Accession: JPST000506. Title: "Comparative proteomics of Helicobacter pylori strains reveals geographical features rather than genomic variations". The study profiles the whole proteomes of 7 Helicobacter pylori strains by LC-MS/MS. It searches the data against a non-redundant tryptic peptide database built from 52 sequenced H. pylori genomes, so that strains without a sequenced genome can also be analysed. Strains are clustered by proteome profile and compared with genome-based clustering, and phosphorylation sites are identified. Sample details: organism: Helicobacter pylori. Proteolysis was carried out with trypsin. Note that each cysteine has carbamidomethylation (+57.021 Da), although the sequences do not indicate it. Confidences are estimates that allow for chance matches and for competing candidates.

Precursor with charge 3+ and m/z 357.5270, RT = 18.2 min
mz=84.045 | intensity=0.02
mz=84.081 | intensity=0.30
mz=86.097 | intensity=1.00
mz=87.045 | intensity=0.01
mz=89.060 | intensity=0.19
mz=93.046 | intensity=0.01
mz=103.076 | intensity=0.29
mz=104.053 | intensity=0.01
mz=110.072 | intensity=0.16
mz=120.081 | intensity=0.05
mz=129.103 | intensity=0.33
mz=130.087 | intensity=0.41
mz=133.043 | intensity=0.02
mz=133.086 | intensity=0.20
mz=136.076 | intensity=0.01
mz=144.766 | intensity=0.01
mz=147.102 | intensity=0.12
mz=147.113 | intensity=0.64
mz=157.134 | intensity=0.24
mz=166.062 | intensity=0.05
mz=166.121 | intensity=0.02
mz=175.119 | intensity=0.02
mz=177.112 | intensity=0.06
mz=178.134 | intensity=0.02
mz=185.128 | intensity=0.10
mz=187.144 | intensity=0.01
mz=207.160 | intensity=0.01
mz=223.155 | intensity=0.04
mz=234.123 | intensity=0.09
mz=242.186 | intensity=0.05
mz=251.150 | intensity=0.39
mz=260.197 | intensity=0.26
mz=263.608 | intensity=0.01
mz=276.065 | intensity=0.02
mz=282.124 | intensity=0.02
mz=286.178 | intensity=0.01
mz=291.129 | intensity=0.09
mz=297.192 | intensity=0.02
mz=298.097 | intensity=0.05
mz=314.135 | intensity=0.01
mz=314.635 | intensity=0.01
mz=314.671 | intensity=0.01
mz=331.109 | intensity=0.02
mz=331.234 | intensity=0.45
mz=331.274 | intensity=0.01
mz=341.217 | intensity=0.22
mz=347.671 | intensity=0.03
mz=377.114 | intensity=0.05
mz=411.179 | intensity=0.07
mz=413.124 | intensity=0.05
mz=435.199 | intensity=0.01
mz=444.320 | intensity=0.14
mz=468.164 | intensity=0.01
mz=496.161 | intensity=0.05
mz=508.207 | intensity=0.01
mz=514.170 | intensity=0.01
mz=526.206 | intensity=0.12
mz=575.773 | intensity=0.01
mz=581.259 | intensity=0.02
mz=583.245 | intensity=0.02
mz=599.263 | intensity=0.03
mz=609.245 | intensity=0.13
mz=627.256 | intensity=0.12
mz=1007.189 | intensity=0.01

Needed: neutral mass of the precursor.
1069.559 Da = 3 × (m/z − 1.00728).

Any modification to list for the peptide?
No modifications to list.

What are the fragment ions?
mz,ion
147.113,y1
260.197,y2
331.234,y3
166.121,y3^2+
444.320,y4
251.150,b2
411.179,b3
526.206,b4
263.608,b4^2+
627.256,b5
314.135,b5^2+
129.103,y1-H2O
130.087,y1-NH3
242.186,y2-H2O
609.245,b5-H2O
223.155,a2
599.263,a5
157.134,int LA-CO
185.128,int LA
276.065,int CD
286.178,int TLA
298.097,int HC
377.114,int CDT
413.124,int HCD
514.170,int HCDT
84.081,immonium K-NH3
86.097,immonium L/I
110.072,immonium H
133.043,immonium C(cam)

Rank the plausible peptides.
LHCDTLALK
Match confidence: almost certain

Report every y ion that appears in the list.
y1, y2, y3 and y4.